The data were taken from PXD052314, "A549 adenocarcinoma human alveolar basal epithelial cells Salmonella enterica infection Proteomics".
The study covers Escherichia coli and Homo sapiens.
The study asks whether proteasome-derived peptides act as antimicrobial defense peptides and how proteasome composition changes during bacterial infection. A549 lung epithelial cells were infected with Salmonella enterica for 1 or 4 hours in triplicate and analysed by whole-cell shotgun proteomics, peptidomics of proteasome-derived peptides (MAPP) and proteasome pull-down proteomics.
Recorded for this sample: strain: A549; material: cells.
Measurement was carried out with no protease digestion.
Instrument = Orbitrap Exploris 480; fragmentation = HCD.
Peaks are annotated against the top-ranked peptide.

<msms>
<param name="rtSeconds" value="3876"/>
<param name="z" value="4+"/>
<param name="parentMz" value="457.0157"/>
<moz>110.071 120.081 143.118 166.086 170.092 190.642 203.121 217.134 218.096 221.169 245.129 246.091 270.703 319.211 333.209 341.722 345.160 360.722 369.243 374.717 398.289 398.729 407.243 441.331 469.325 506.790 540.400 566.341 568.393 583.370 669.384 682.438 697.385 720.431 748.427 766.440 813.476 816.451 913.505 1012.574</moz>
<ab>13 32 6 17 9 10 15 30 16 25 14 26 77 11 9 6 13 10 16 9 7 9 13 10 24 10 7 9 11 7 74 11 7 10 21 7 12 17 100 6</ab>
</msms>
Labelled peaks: 166.086 [y1]; 669.384 [y5]; 816.451 [y6]; 913.505 [y7]; 1012.574 [y8]; 506.790 [y8^2+]; 398.289 [b3]; 469.325 [b4]; 568.393 [b5]; 682.438 [b6]; 341.722 [b6^2+]; 813.476 [b7]; 407.243 [b7^2+]; 190.642 [b3-H2O^2+]; 333.209 [b6-NH3^2+]; 398.729 [b7-NH3^2+]; 441.331 [a4]; 540.400 [a5]; 217.134 [int PF-CO]; 218.096 [int NM-CO]; 245.129 [int PF]; 246.091 [int NM]; 345.160 [int VNM]; 748.427 [int PFPRLH]; 110.071 [Imm-H]; 120.081 [Imm-F]
Matches:
- RKLAVNMVPFPRLHF - 99%
Modifications: none | Elemental formula: C86H137N25O17S | Bond coverage: 9 of 14 | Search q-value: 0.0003